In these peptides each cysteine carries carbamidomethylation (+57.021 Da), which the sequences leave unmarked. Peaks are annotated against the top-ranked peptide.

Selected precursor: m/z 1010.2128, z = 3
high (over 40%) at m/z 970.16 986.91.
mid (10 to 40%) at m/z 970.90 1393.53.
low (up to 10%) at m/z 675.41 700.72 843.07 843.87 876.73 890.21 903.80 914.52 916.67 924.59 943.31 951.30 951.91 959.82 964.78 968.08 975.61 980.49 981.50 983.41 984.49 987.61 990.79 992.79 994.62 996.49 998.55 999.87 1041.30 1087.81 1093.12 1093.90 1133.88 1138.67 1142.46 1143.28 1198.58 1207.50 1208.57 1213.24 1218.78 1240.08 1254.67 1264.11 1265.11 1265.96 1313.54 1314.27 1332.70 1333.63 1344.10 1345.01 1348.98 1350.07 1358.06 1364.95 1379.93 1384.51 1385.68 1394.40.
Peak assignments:
y8	924.59
y26-H2O 3+ or y26-NH3 3+	970.90
y10	1138.67
b25 2+	1393.53
Best match: TNSTVIEVSYEKDITPITLSTINKHPK (0.45); or TNSTVIEVSYEKDITPITLSTLNKHPK (0.45)
I/L variants: identical fragment masses.
Precursor neutral mass: 3027.617 Da

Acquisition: The sample material stems from Staphylococcus aureus. Conditions of this sample: genotype: wild type; treatment: albumin bait; extract: albumin pull-down. Protein cleavage by trypsin. Which instrument and fragmentation? LTQ Orbitrap Elite and CID. Fragment masses are of low resolution, good to about 0.5 m/z.